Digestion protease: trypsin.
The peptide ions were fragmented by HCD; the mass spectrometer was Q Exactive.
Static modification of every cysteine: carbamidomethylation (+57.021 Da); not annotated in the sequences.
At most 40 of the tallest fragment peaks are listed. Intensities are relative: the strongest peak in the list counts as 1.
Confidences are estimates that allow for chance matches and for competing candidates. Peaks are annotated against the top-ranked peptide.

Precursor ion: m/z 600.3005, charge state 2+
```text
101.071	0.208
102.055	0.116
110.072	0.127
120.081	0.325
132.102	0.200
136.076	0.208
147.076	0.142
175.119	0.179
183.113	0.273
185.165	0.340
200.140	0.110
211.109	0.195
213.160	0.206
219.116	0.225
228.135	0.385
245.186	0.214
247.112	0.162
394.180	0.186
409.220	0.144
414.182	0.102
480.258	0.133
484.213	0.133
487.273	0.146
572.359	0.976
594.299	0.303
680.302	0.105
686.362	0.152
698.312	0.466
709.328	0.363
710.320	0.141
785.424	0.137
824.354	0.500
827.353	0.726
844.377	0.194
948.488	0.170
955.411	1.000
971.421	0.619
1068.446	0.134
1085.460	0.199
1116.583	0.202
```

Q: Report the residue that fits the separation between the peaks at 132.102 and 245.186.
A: The gap comes to 113.084. The residue that fits is leucine or isoleucine (L/I), residue mass 113.084.

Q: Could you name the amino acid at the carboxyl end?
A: Leucine or isoleucine, i.e. L/I.

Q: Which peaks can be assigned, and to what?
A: y1 132.102 | y2 245.186 | b5 484.213 | b7 698.312 | b8 827.353 | b8 2+ 414.182 | b9 955.411 | b7-H2O 680.302 | a2 147.076 | imm Q 101.071 | imm E 102.055 | imm H 110.072

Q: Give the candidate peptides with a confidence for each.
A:
  SSTAHDVEQIL | 98%
Probably mixed in: LNFDDNASFR (2+), giving y1 175.119 | b2 228.135 | y3 409.220 | y4 480.258 | y5 594.299 | y6 709.328 | y7 824.354 | y8 971.421 | y9 1085.460